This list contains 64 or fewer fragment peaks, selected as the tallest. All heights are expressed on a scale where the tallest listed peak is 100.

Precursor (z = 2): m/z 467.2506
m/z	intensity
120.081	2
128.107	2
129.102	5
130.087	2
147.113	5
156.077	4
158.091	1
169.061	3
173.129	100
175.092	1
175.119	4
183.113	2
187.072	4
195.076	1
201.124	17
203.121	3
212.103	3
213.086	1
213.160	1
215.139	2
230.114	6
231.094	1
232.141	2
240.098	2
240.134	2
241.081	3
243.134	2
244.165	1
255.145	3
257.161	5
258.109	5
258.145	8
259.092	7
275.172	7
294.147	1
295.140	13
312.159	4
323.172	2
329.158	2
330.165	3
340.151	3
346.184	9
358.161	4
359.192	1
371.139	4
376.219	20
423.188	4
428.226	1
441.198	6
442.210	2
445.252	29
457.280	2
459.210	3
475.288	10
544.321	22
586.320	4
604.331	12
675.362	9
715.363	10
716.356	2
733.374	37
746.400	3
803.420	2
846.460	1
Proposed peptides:
  SLEEVTQK - 0.99
Modifications: none; Monoisotopic mass: 932.4815 Da; Explained intensity: 66%; Bond coverage: 7 of 7; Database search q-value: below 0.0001; Neutral mass: 932.487 Da; Order not shown by the fragments: none
What each peak is:
mz,ion
147.113,y1
275.172,y2
376.219,y3
475.288,y4
604.331,y5
733.374,y6
846.460,y7
201.124,b2
330.165,b3
459.210,b4
129.102,y1-H2O
130.087,y1-NH3
257.161,y2-H2O
258.145,y2-NH3
359.192,y3-NH3
457.280,y4-H2O
586.320,y5-H2O
715.363,y6-H2O
183.113,b2-H2O
312.159,b3-H2O
441.198,b4-H2O
173.129,a2
212.103,TQ-H2O internal
215.139,LE-CO internal
230.114,TQ internal
241.081,EE-H2O internal
243.134,LE internal
259.092,EE internal
340.151,EEV-H2O internal
358.161,EEV internal
Likely also present: EGAMVVNGR [z=2] - y1 175.119, b2 187.072, y2 232.141, b3 258.109, y3 346.184, y4 445.252, y5 544.321, y6 675.362, y7 746.400, y8 803.420

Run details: The sample analysed here came from Moorella thermoacetica ATCC 39073. Recorded for this sample: strain: ATCC 39073. The digest was prepared with trypsin. Spectra from Orbitrap Fusion Lumos, fragmentation method HCD.